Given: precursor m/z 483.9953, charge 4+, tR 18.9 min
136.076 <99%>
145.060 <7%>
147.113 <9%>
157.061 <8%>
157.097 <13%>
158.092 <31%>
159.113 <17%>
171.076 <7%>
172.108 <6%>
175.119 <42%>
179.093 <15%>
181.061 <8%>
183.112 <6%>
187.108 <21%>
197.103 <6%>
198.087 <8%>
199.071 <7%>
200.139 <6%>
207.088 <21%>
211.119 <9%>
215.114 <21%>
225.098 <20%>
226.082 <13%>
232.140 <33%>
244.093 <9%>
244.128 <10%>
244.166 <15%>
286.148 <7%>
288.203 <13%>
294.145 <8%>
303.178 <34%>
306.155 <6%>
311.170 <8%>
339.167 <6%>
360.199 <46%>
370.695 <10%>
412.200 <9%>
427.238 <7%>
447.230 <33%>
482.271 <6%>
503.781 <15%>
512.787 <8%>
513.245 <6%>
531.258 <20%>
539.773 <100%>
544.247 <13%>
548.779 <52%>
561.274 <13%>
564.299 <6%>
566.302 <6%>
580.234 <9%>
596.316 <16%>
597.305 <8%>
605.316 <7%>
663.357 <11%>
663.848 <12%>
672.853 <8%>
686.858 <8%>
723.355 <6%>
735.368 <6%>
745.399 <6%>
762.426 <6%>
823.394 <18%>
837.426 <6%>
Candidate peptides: {"ENIARPSRGDLYNSGAGR": 0.99}
Modified residues: none
Theoretical neutral mass: 1931.9562 Da
Mass error: -2.1 ppm
Explained intensity: 61%
Bond coverage: 9 of 17
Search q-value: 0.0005
Observed mass: 1931.952 Da
Order taken from the database: E1-N2, I3-D10
Peaks accounted for: 136.08 = imm. Y; 145.06 = internal SG; 158.09 = y1-NH3; 175.12 = y1; 215.11 = y2-NH3; 226.08 = b2-H2O; 232.14 = y2; 244.09 = b2; 286.15 = y3-NH3; 303.18 = y3; 339.17 = b3-H2O; 360.20 = y4; 447.23 = y5; 513.25 = internal PSRGD; 539.77 = b10-H2O(2+); 544.25 = y6-NH3; 548.78 = b10(2+); 561.27 = y6; 566.30 = b5-H2O; 596.32 = b11-H2O(2+); 605.32 = b11(2+); 663.36 = b6-H2O; 686.86 = b12(2+); 735.37 = b13-NH3(2+); 837.43 = y8

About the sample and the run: The digestion used trypsin. The data were collected using HCD fragmentation.